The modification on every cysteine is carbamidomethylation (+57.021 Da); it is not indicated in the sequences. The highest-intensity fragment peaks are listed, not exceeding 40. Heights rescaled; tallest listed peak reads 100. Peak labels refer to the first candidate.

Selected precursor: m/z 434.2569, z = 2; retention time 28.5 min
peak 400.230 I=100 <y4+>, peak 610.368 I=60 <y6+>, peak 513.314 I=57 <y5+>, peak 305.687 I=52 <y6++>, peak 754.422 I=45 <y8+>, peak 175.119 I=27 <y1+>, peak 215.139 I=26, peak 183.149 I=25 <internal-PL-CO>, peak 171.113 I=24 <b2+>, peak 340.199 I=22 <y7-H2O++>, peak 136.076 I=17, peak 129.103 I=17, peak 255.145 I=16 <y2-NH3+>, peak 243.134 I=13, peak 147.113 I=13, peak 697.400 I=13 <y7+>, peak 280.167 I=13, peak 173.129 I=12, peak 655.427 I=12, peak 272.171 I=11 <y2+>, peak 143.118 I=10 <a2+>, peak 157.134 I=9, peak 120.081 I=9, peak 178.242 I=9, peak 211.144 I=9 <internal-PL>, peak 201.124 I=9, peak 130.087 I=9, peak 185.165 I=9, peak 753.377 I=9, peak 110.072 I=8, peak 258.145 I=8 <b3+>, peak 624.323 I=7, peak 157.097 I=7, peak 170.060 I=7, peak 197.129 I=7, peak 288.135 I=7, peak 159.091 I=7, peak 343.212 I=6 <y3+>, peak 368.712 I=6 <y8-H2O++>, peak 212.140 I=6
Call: LGSPLGAPR - high, 99%
Monoisotopic mass: 866.4974 Da
Intensity explained: 67%
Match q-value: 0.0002
Neutral mass: 866.499 Da
Peptide ends: one end was not made by the enzyme

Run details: The sample analysed here came from Moorella thermoacetica ATCC 39073. Conditions of this sample: strain: ATCC 39073. Enzyme used for proteolysis: trypsin. Peptides were fragmented with HCD and the spectra were recorded on Orbitrap Fusion Lumos.